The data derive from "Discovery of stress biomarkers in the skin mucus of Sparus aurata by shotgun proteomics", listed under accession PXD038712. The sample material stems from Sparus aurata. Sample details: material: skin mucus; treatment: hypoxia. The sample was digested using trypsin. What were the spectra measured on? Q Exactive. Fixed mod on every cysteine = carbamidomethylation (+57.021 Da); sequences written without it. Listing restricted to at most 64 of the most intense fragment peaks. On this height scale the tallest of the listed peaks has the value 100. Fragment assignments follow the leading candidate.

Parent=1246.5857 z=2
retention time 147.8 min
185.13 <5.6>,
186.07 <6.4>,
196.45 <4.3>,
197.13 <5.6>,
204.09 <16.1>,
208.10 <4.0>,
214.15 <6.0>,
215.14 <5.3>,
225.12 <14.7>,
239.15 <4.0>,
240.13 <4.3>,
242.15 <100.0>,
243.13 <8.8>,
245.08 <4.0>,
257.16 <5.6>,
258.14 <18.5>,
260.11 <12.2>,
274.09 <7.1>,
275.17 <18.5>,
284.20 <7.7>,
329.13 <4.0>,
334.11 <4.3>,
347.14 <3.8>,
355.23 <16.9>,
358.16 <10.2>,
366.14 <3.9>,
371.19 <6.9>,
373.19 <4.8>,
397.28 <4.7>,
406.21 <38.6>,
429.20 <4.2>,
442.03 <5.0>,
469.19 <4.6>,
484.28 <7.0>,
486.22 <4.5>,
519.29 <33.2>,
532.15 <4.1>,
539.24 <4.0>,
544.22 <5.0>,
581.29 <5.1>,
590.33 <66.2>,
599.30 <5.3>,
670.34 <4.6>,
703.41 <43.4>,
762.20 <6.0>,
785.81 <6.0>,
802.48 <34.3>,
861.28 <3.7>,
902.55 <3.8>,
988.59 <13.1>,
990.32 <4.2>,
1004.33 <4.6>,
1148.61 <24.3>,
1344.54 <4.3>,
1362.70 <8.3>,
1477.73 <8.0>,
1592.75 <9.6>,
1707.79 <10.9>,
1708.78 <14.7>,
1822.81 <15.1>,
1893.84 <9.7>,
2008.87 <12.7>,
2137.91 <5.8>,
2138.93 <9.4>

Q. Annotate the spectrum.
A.
  275.17 y2 +QK
  406.21 y3 +M
  519.29 y4 +L
  590.33 y5 +A
  703.41 y6 +I
  802.48 y7 +V
  988.59 y9 +SV
  1148.61 y10 +C
  1362.70 y12 +DV
  1477.73 y13 +D
  1592.75 y14 +D
  1707.79 y15 +D
  1822.81 y16 +D
  1893.84 y17 +A
  2008.87 y18 +D
  2137.91 y19 +E
  242.15 b2 +LQ
  355.23 b3 +L
  484.28 b4 +E
  599.30 b5 +D
  670.34 b6 +A
  1344.54 b12
  257.16 y2-H2O
  258.14 y2-NH3
  225.12 b2-NH3
  581.29 b5-H2O
  214.15 a2
  185.13 IA internal
  215.14 LE-CO internal
  243.13 LE internal
  245.08 ED internal
  260.11 VC internal
  284.20 VIA internal
  329.13 VCS-H2O internal
  347.14 VCS internal
  358.16 LED internal
  371.19 QLE internal
  373.19 LMQ internal
  397.28 VIAL internal
  429.20 LEDA internal
  486.22 QLED internal

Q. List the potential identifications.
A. LQLEDADDDDDVCSVVIALMQK (99%)

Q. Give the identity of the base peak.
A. Peak at m/z 242.15, assigned b2: the first 2 residues (LQ), charge 1+.